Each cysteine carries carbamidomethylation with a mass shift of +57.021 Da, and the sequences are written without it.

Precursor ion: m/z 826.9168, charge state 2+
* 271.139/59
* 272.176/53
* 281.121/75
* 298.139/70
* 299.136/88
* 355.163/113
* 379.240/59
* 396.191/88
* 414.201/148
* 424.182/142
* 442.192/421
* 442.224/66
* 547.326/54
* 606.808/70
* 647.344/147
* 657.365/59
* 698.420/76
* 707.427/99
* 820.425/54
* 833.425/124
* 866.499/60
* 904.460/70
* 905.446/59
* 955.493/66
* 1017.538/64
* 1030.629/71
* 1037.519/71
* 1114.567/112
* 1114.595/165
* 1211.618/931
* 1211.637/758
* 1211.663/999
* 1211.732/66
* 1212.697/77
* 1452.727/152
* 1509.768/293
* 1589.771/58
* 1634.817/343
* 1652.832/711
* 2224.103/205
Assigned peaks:
mz,ion
1211.637,y10
1652.832,prec
442.192,b5
1509.768,y14
1114.595,y9
1452.727,y13
414.201,a5
647.344,y5
424.182,b5-H2O
833.425,y6
355.163,b4
299.136,internal-GPGS
298.139,b3
904.460,y7
1017.538,y8
820.425,b9
Top candidate: (+42.01)-TGPGSPPLAWTELER
Assignment confidence: 99%
Also possible: n/a
Formula: C74H113N19O24
Precursor error: -0.9 ppm
Observed mass: 1651.819 Da

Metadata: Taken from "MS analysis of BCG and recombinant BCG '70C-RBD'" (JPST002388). Recorded for this sample: organism: Mycobacterium bovis BCG; medium: Sauton medium; extract: SDS-PAGE gel band, in-gel trypsin digest. Peptides were generated by digestion with trypsin. Acquisition instrument: TripleTOF 5600.